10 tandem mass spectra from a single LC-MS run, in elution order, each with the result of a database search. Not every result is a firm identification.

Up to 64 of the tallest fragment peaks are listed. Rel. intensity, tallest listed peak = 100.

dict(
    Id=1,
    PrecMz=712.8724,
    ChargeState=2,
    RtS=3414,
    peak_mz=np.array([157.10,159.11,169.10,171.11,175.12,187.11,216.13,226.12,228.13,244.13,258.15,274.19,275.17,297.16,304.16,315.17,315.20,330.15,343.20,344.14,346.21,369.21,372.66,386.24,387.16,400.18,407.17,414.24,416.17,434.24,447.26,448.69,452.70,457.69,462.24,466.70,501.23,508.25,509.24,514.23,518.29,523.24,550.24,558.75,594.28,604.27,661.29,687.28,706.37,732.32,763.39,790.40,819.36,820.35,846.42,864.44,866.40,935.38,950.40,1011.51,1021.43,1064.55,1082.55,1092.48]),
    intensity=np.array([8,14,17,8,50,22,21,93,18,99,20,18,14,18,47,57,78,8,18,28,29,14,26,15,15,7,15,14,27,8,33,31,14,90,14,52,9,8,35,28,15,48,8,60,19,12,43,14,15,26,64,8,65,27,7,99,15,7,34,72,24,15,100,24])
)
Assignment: VSGVAFTGSTATAQK
Probability correct: 0.99
Other contenders: none found
Peak identities:
159.11,a2
169.10,b2-18
187.11,b2
216.13,a3
226.12,b3-18
228.13,internal GVA
244.13,b3
258.15,y2-17
275.17,y2
315.17,internal SGVA
315.20,a4
343.20,b4
346.21,y3
386.24,a5
414.24,b5
447.26,y4
518.29,y5
706.37,y7
763.39,y8
846.42,y9-18
864.44,y9
1011.51,y10
1082.55,y11
Probable co-eluting peptide: DRDYHGSTLAAMSAGGQDER (3+, m/z 712.98): y1 175.12, y2 304.16, b3 387.16, y5 604.27, y6 661.29, b5 687.28, y8 819.36, y9 950.40, y10 1021.43, y11 1092.48

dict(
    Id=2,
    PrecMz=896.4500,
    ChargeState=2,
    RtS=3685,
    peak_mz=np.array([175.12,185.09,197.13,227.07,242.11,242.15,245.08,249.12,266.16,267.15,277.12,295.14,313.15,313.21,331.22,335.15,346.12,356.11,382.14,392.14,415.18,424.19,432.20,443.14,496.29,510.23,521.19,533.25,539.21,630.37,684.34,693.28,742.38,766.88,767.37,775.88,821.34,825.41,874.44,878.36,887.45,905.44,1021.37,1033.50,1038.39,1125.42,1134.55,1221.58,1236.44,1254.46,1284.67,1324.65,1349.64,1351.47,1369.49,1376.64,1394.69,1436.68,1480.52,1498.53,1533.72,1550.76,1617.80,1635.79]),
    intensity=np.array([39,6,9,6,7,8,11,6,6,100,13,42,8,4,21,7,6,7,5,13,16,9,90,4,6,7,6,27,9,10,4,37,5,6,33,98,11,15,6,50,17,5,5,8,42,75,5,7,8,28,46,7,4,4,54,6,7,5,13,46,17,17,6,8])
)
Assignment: AAVPSGASTGAYEAVERR
Probability correct: 0.90
Other contenders: none found
Peak identities:
175.12,y1
242.11,internal PSG
242.15,b3
313.15,internal PSGA
313.21,y2-18
331.22,y2
630.37,y5
742.38,b9
766.88,y15-18^2
767.37,y15-17^2
775.88,y15^2
825.41,y16^2
887.45,parent-18^2
905.44,y7-17
1033.50,b12
1134.55,y10-17
1221.58,y11-17
1349.64,y13-17
1436.68,y14-17
1533.72,y15-17
1550.76,y15
1617.80,b17
Probable co-eluting peptide: FFEDESC[+57.0215]GQC[+57.0215]TPC[+57.0215]R (2+, m/z 896.84): b2 295.14, y2 335.15, b3 424.19, y3 432.20, y4 533.25, b4 539.21, y5 693.28, y6 821.34, y7 878.36, y8 1038.39, y9 1125.42, y10 1254.46, y11 1369.49, y12 1498.53

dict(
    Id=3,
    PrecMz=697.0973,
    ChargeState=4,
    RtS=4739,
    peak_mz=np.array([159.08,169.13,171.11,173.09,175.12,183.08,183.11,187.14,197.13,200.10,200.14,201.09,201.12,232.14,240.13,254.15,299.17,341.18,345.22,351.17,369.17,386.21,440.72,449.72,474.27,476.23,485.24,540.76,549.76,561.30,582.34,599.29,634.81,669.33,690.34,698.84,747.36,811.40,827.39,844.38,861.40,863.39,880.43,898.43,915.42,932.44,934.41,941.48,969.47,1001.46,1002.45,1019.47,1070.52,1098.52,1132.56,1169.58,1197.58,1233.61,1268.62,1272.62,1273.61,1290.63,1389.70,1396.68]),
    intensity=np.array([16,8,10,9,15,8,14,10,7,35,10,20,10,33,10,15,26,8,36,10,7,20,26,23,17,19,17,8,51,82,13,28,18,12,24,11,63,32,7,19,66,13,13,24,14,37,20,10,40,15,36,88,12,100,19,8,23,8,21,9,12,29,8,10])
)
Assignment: AASRPVNDSAEVAQVGTISANGESEIGR
Probability correct: 0.99
Other contenders: none found
Peak identities:
159.08,internal AS
169.13,internal PV-28
171.11,internal VA
173.09,internal AE-28
175.12,y1
183.08,internal AE-18
183.11,internal IS-18
197.13,internal PV
200.10,internal AQ
201.09,internal AE
201.12,internal IS
232.14,y2
299.17,internal VAQ
345.22,y3
386.21,b4
440.72,b9-18^2
449.72,b9^2
474.27,y4
476.23,b10-18^2
485.24,b10^2
540.76,b11-18^2
549.76,b11^2
561.30,y5
582.34,b6
599.29,b12^2
634.81,b13^2
690.34,y6
698.84,b14^2
747.36,y7
811.40,b8
844.38,y8-17
861.40,y8
880.43,b9-18
898.43,b9
915.42,y9-17
932.44,y9
941.48,a10
969.47,b10
1001.46,y10-18
1002.45,y10-17
1019.47,y10
1070.52,a11
1098.52,b11
1132.56,y11
1197.58,b12
1233.61,y12
1268.62,b13
1272.62,y13-18
1273.61,y13-17
1290.63,y13
1389.70,y14
1396.68,b14

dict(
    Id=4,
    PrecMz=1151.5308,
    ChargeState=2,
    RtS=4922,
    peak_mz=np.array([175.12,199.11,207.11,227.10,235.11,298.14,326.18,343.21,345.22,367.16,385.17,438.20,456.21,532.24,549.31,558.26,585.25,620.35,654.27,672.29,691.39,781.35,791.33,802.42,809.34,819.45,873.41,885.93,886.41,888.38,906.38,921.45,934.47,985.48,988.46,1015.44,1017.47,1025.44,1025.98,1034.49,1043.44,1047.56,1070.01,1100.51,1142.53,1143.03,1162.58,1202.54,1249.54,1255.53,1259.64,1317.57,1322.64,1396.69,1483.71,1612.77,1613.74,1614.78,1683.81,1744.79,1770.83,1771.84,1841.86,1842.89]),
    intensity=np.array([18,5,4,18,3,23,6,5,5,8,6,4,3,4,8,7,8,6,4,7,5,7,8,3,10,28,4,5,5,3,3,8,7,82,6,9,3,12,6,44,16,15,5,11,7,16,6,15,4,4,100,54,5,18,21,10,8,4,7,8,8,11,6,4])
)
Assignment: YAPEASAESHPDLDQAAGFAVR
Probability correct: 0.90
Other contenders: none found
Peak identities:
175.12,y1
199.11,internal PE-28
207.11,a2
227.10,internal PE
235.11,b2
298.14,internal APE
345.22,y3
385.17,internal PEAS
456.21,internal PEASA
532.24,b5
549.31,y5
585.25,internal PEASAE
620.35,y6
672.29,b7-18
691.39,y7
802.42,y8-17
819.45,y8
885.93,y17^2
888.38,b9-18
906.38,b9
921.45,y18^2
934.47,y9
1015.44,a10
1025.44,b10-18
1025.98,y20-17^2
1034.49,y20^2
1043.44,b10
1047.56,y10
1070.01,y21^2
1142.53,parent-18^2
1143.03,parent-17^2
1162.58,y11
1255.53,b12
1259.64,y12
1396.69,y13
1483.71,y14
1612.77,y15
1683.81,y16
1770.83,y17
1771.84,y17 13C
1841.86,y18
Probable co-eluting peptide: ASGDARPGFVEDDPSTWGNPAR (2+, m/z 1151.53): y3 343.21, b6 558.26, y9 985.48, y10 1100.51, b12 1202.54, b13 1317.57, y16 1744.79

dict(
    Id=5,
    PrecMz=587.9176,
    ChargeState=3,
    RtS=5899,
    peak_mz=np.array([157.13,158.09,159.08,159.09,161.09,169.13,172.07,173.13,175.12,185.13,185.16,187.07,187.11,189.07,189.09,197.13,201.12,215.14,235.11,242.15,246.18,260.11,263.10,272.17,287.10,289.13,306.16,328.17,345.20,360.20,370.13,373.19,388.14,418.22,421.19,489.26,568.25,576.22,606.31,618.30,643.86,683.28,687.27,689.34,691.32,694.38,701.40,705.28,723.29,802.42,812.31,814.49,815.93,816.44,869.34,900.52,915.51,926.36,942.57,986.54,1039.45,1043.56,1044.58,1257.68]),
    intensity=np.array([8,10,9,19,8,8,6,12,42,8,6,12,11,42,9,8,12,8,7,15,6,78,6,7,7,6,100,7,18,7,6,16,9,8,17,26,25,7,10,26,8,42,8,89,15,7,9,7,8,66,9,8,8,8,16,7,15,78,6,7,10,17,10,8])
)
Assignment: STNGDTFLGGEDFDMR
Probability correct: 0.99
Other contenders: none found
Peak identities:
158.09,y1-17
161.09,a2
175.12,y1
189.09,b2
287.10,internal NGD
289.13,y2-17
306.16,y2
388.14,internal TNGD
421.19,y3
568.25,y4
576.22,b6
683.28,y5
705.28,b7-18
723.29,b7
869.34,y7
926.36,y8
1039.45,y9
Probable co-eluting peptide: MGALLAEAGWR (2+, m/z 587.80): b2 189.07, b3 260.11, b4 373.19, y3 418.22, y4 489.26, y5 618.30, y6 689.34, y7 802.42, y8 915.51, y9 986.54, y10 1043.56

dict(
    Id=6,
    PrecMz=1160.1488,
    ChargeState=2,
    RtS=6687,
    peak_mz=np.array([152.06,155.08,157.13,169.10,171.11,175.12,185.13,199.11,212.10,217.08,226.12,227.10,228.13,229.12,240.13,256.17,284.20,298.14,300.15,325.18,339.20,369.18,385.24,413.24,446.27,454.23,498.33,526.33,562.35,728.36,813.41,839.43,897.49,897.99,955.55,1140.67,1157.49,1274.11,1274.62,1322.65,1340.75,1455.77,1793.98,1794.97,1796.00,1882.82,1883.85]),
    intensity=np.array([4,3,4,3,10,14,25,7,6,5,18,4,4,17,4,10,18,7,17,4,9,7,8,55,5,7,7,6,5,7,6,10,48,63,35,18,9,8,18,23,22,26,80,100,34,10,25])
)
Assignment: LAVEIPQIDAEGKPLEAVVTAR
Probability correct: 0.90
Other contenders: none found
Peak identities:
157.13,a2
171.11,internal AV
175.12,y1
185.13,b2
226.12,internal PQ
229.12,internal VE
284.20,b3
300.15,internal AVE
339.20,internal IPQ
385.24,a4
413.24,b4
446.27,y4
454.23,internal PQID
498.33,a5
526.33,b5
897.49,y17^2
897.99,y17^2 13C
955.55,y9
1140.67,y11
1340.75,y13
1455.77,y14
1793.98,y17
1794.97,y17 13C

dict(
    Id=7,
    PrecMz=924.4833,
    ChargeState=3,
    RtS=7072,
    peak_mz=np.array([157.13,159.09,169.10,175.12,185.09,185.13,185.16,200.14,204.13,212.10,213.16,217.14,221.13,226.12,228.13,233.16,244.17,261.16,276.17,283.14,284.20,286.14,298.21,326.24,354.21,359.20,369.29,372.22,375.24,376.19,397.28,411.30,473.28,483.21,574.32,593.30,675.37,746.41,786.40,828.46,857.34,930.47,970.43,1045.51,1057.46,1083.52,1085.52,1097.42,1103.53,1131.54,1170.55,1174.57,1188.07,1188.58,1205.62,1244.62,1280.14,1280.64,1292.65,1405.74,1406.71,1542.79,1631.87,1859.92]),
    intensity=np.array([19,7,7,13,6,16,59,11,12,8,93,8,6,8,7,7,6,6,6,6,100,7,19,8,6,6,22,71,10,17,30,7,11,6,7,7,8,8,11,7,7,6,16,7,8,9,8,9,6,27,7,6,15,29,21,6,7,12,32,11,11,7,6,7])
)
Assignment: VLAILGDMVTTDHISPAGSFATTTPAGK
Probability correct: 0.99
Other contenders: none found
Peak identities:
157.13,internal LA-28
169.10,internal PA
185.09,internal SP
185.13,internal LA
185.16,a2
204.13,y2
213.16,b2
226.12,internal PAG
228.13,y5-18^2
284.20,b3
286.14,internal LGD
298.21,internal LAI
354.21,y4-18
369.29,a4
372.22,y4
397.28,b4
411.30,internal LAIL
473.28,y5
574.32,y6
675.37,y7
746.41,y8
930.47,y19^2
1045.51,y21^2
1131.54,y23^2
1188.07,y24^2
1188.58,y13-17
1205.62,y13
1244.62,y25^2
1280.14,y26^2
1280.64,y26^2 13C
1292.65,y14
1405.74,y15
1542.79,y16
1859.92,y19

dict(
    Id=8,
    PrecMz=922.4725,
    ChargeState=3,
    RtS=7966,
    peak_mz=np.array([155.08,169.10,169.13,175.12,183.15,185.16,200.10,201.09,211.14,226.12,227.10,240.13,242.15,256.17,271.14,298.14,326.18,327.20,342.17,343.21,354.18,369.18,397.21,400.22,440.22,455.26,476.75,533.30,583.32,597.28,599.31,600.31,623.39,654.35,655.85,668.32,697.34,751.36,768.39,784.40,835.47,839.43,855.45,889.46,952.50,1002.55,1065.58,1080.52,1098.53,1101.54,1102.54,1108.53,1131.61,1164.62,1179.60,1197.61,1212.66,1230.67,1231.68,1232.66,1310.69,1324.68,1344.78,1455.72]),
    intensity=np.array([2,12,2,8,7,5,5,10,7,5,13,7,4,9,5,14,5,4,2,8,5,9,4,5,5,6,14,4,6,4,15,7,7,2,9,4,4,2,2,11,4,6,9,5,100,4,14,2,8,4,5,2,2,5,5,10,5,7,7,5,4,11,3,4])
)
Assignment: IADGSLSEHAALPSERRIAEETGISR
Probability correct: 0.35
Other contenders: IVSENM[+15.9949]PGLQSAAIGIWVTAGGRHER (0.10); another sequence or form (0.55)
Peak identities under the best match:
175.12,y1
256.17,internal AAL
533.30,y5
952.50,b18^2
1108.53,b21-17^2
1131.61,y10

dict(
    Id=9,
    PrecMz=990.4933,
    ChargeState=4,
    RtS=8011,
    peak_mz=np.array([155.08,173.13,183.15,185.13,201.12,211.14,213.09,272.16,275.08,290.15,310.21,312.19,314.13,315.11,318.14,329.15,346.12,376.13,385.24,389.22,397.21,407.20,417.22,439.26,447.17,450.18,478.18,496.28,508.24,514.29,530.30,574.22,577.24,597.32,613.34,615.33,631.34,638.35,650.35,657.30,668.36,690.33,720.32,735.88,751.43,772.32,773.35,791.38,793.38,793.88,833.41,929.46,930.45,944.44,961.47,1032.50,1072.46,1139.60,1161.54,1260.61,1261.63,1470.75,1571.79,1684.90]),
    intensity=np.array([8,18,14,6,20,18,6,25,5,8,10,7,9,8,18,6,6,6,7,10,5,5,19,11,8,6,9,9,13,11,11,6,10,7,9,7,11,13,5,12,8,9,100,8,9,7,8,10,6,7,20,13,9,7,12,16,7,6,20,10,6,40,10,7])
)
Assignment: TVALETAQDPITC[+57.0215]NAIC[+57.0215]PGYVLTPLVEAQIPDTMEK
Probability correct: 0.99
Other contenders: none found
Peak identities:
155.08,internal PG
173.13,a2
183.15,internal PI-28
185.13,internal AL
201.12,b2
211.14,internal PI
213.09,internal DP
272.16,b3
275.08,internal C[+57.0215]N
310.21,internal PLV
312.19,internal PIT
314.13,internal PDT
318.14,internal PGY
329.15,internal EAQ
346.12,internal C[+57.0215]NA
376.13,internal TC[+57.0215]N
385.24,b4
407.20,y3
417.22,internal PGYV
439.26,internal PLVE
447.17,internal TC[+57.0215]NA
478.18,internal C[+57.0215]PGY
496.28,b5-18
508.24,y4
514.29,b5
530.30,internal PGYVL
574.22,internal PDTME
597.32,b6-18
615.33,b6
631.34,internal PGYVLT
638.35,internal PLVEAQ
657.30,internal PITC[+57.0215]NA
668.36,b7-18
720.32,y6
735.88,y13^2
833.41,y7
929.46,b9
944.44,y8-17
961.47,y8
1032.50,y9
1139.60,b11
1161.54,y10
1260.61,y11
1470.75,y13
1571.79,y14

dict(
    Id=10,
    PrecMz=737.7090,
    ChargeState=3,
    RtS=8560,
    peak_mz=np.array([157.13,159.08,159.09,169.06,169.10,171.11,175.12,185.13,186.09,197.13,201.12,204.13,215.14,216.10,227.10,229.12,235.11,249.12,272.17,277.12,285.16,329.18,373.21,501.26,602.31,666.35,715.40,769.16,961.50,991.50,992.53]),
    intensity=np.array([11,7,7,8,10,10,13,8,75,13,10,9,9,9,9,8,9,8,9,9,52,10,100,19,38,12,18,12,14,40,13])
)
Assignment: ANVVDSTLSSFVFEITGAPEK
Probability correct: 0.90
Other contenders: none found
Peak identities:
159.08,internal TG
169.06,b2-17
169.10,internal AP
186.09,b2
197.13,internal TL-18
201.12,internal LS
215.14,internal TL
227.10,internal PE
235.11,internal SF
249.12,internal FE-28
277.12,internal FE
285.16,b3
373.21,y3
501.26,y5
602.31,y6
715.40,y7
991.50,y9

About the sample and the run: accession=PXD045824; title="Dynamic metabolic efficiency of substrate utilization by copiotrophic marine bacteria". The study covers Alteromonas macleodii and Ruegeria pomeroyi DSS-3. The protease used was trypsin. Instrument | Orbitrap Fusion.